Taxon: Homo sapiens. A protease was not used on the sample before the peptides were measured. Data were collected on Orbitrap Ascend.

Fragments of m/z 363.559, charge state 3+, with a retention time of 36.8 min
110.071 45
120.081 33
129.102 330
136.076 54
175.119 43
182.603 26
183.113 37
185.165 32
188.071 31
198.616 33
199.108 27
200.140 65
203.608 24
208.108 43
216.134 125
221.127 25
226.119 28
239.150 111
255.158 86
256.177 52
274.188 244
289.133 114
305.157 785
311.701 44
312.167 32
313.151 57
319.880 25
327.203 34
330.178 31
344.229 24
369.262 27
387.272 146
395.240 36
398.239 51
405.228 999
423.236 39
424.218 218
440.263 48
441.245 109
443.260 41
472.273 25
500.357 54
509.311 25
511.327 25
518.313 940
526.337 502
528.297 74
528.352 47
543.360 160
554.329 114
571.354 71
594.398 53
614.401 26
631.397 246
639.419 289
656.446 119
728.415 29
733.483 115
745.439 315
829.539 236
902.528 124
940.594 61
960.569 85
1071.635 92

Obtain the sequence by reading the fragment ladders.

Precursor m/z 363.559 at 3+ works out to 1087.655 Da neutral mass.

Take water plus a proton (19.018) as the start and read the y series from the C-terminus:
y? 405.228: +386.210 = unidentified residues
y? 518.313: +113.085 = L/I
y? 631.397: +113.084 = L/I
y? 745.439: +114.042 = N
y? 960.569: +215.130 = a gap that could be K + S
From the end of the y ladder to the whole peptide (MH+): 128.09 = K

The b ions, taken from the N-terminus, build up from a proton (1.007):
b2 216.134: +215.127 = a gap that could be K + S
b3 344.229: +128.095 = K
b5 571.354: +227.125 = a gap that could be A + R, or L/I + N, or Q + V

Given the precursor mass, the b ion at 216.134 and the y ion at 960.569 break bonds that are 87.03 apart: S

Result: KSKNLL<gap 386.210>, incomplete where a mass is shown. L = Leu or Ile.

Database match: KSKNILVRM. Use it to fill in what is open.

VRM weighs 386.210, for the gap of 386.210.
Peptide mass: 1087.654 Da (calculated).

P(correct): 0.99
Ion assignments:
405.23,y3
518.31,y4
745.44,y6
631.40,y5
543.36,a5
216.13,b2
554.33,b5-NH3
289.13,y2-NH3
441.25,b4-NH3
960.57,y8
571.35,b5
256.18,internal VR
440.26,b4-H2O
443.26,internal SKNI
327.20,b3-NH3
312.17,internal SKN-H2O
330.18,internal SKN
728.42,y6-NH3
369.26,internal LVR
199.11,b2-NH3
221.13,b4-NH3^2+
472.27,y8-NH3^2+
344.23,b3